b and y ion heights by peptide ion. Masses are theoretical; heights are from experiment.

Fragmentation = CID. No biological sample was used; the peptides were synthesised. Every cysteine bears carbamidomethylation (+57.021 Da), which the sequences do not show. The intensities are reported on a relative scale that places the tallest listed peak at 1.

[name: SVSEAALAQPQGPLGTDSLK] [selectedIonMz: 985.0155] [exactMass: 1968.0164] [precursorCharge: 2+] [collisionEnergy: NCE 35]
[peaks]
  mz: 347.229 I: 0.01 label: y3
  mz: 403.182 I: 0.01 label: b4
  mz: 462.256 I: 0.01 label: y4
  mz: 474.219 I: 0.01 label: b5
  mz: 508.275 I: 0.01 label: y10++
  mz: 545.257 I: 0.02 label: b6
  mz: 556.801 I: 0.01 label: y11++
  mz: 563.304 I: 0.01 label: y5
  mz: 620.325 I: 0.05 label: y6
  mz: 656.349 I: 0.01 label: y13++
  mz: 658.341 I: 0.06 label: b7
  mz: 729.378 I: 0.11 label: b8
  mz: 733.409 I: 0.01 label: y7
  mz: 748.409 I: 0.01 label: y15++
  mz: 830.462 I: 0.06 label: y8
  mz: 857.436 I: 0.17 label: b9
  mz: 887.483 I: 0.11 label: y9
  mz: 941.499 I: 0.01 label: y19++
  mz: 954.489 I: 0.01 label: b10
  mz: 1015.542 I: 0.01 label: y10
  mz: 1082.548 I: 0.04 label: b11
  mz: 1112.595 I: 1.00 label: y11
  mz: 1139.569 I: 0.03 label: b12
  mz: 1236.622 I: 0.01 label: b13
  mz: 1240.653 I: 0.21 label: y12
  mz: 1311.690 I: 0.19 label: y13
  mz: 1349.706 I: 0.03 label: b14
  mz: 1406.727 I: 0.01 label: b15
  mz: 1424.774 I: 0.06 label: y14
  mz: 1495.812 I: 0.02 label: y15
  mz: 1507.775 I: 0.01 label: b16
  mz: 1566.849 I: 0.01 label: y16
  mz: 1622.802 I: 0.01 label: b17
  mz: 1695.891 I: 0.01 label: y17
  mz: 1709.834 I: 0.01 label: b18
  mz: 1782.923 I: 0.01 label: y18
  mz: 1822.918 I: 0.01 label: b19

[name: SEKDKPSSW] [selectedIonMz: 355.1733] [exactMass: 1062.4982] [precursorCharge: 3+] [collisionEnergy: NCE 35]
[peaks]
  mz: 173.092 I: 0.01 label: b3++
  mz: 205.097 I: 0.25 label: y1
  mz: 217.082 I: 0.12 label: b2
  mz: 230.606 I: 0.01 label: b4++
  mz: 292.129 I: 0.04 label: y2
  mz: 294.653 I: 0.08 label: b5++
  mz: 343.179 I: 1.00 label: b6++
  mz: 345.177 I: 0.04 label: b3
  mz: 360.172 I: 0.01 label: y6++
  mz: 379.161 I: 0.02 label: y3
  mz: 386.695 I: 0.05 label: b7++
  mz: 424.219 I: 0.11 label: y7++
  mz: 430.211 I: 0.68 label: b8++
  mz: 460.204 I: 0.06 label: b4
  mz: 476.214 I: 0.06 label: y4
  mz: 488.740 I: 0.03 label: y8++
  mz: 588.299 I: 0.02 label: b5
  mz: 604.309 I: 0.01 label: y5
  mz: 685.352 I: 0.01 label: b6
  mz: 719.336 I: 0.01 label: y6
  mz: 772.384 I: 0.01 label: b7

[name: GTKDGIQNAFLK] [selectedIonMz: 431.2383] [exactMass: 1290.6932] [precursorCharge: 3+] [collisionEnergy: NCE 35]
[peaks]
  mz: 144.089 I: 0.01 label: b3++
  mz: 147.113 I: 0.07 label: y1
  mz: 159.076 I: 0.08 label: b2
  mz: 204.136 I: 0.01 label: y3++
  mz: 230.114 I: 0.01 label: b5++
  mz: 239.655 I: 0.01 label: y4++
  mz: 260.197 I: 0.07 label: y2
  mz: 286.656 I: 0.18 label: b6++
  mz: 287.171 I: 0.10 label: b3
  mz: 296.676 I: 0.09 label: y5++
  mz: 350.685 I: 0.57 label: b7++
  mz: 360.706 I: 0.55 label: y6++
  mz: 402.198 I: 0.04 label: b4
  mz: 407.265 I: 0.41 label: y3
  mz: 407.706 I: 0.41 label: b8++
  mz: 417.248 I: 0.06 label: y7++
  mz: 443.225 I: 0.06 label: b9++
  mz: 445.758 I: 0.02 label: y8++
  mz: 459.220 I: 0.03 label: b5
  mz: 478.302 I: 0.20 label: y4
  mz: 503.272 I: 0.09 label: y9++
  mz: 516.759 I: 0.02 label: b10++
  mz: 567.319 I: 0.63 label: y10++
  mz: 572.304 I: 0.44 label: b6
  mz: 573.301 I: 0.34 label: b11++
  mz: 592.345 I: 1.00 label: y5
  mz: 617.843 I: 0.01 label: y11++
  mz: 700.362 I: 0.05 label: b7
  mz: 720.404 I: 0.44 label: y6
  mz: 814.405 I: 0.01 label: b8
  mz: 885.442 I: 0.01 label: b9
  mz: 890.509 I: 0.01 label: y8
  mz: 1005.536 I: 0.01 label: y9
  mz: 1032.511 I: 0.01 label: b10

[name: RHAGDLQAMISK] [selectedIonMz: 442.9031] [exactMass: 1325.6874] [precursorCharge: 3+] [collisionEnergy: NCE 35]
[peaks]
  mz: 147.113 I: 0.04 label: y1
  mz: 147.587 I: 0.04 label: b2++
  mz: 174.118 I: 0.01 label: y3++
  mz: 183.106 I: 0.03 label: b3++
  mz: 211.617 I: 0.04 label: b4++
  mz: 234.145 I: 0.11 label: y2
  mz: 239.638 I: 0.01 label: y4++
  mz: 269.130 I: 0.58 label: b5++
  mz: 275.157 I: 0.02 label: y5++
  mz: 294.167 I: 0.12 label: b2
  mz: 325.672 I: 0.38 label: b6++
  mz: 339.186 I: 0.07 label: y6++
  mz: 347.229 I: 0.13 label: y3
  mz: 365.204 I: 0.05 label: b3
  mz: 389.701 I: 1.00 label: b7++
  mz: 395.728 I: 0.11 label: y7++
  mz: 422.226 I: 0.19 label: b4
  mz: 425.220 I: 0.52 label: b8++
  mz: 453.242 I: 0.03 label: y8++
  mz: 478.269 I: 0.23 label: y4
  mz: 481.752 I: 0.03 label: y9++
  mz: 490.740 I: 0.08 label: b9++
  mz: 517.271 I: 0.03 label: y10++
  mz: 537.253 I: 0.45 label: b5
  mz: 547.282 I: 0.06 label: b10++
  mz: 549.307 I: 0.81 label: y5
  mz: 590.798 I: 0.08 label: b11++
  mz: 650.337 I: 0.21 label: b6
  mz: 677.365 I: 0.34 label: y6
  mz: 778.395 I: 0.02 label: b7
  mz: 790.449 I: 0.05 label: y7
  mz: 849.433 I: 0.02 label: b8
  mz: 905.476 I: 0.01 label: y8
  mz: 962.498 I: 0.01 label: y9
  mz: 980.473 I: 0.01 label: b9
  mz: 1033.535 I: 0.01 label: y10

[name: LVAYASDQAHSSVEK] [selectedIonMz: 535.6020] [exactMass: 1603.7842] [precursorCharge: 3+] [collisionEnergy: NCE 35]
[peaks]
  mz: 188.116 I: 0.01 label: y3++
  mz: 213.160 I: 0.06 label: b2
  mz: 275.148 I: 0.01 label: y5++
  mz: 276.155 I: 0.01 label: y2
  mz: 284.197 I: 0.01 label: b3
  mz: 343.677 I: 0.01 label: y6++
  mz: 375.224 I: 0.01 label: y3
  mz: 379.196 I: 0.01 label: y7++
  mz: 443.225 I: 0.01 label: y8++
  mz: 447.260 I: 0.01 label: b4
  mz: 462.256 I: 0.01 label: y4
  mz: 500.738 I: 0.01 label: y9++
  mz: 518.297 I: 0.01 label: b5
  mz: 528.759 I: 0.01 label: b10++
  mz: 544.254 I: 0.03 label: y10++
  mz: 549.288 I: 0.01 label: y5
  mz: 572.275 I: 0.01 label: b11++
  mz: 579.773 I: 0.08 label: y11++
  mz: 605.329 I: 0.01 label: b6
  mz: 661.305 I: 0.11 label: y12++
  mz: 665.325 I: 0.01 label: b13++
  mz: 686.347 I: 0.01 label: y6
  mz: 696.823 I: 1.00 label: y13++
  mz: 720.356 I: 0.01 label: b7
  mz: 729.847 I: 0.01 label: b14++
  mz: 746.357 I: 0.03 label: y14++
  mz: 757.384 I: 0.01 label: y7
  mz: 848.415 I: 0.01 label: b8
  mz: 885.442 I: 0.01 label: y8
  mz: 919.452 I: 0.01 label: b9
  mz: 1000.469 I: 0.01 label: y9
  mz: 1056.511 I: 0.01 label: b10
  mz: 1087.501 I: 0.01 label: y10
  mz: 1158.539 I: 0.01 label: y11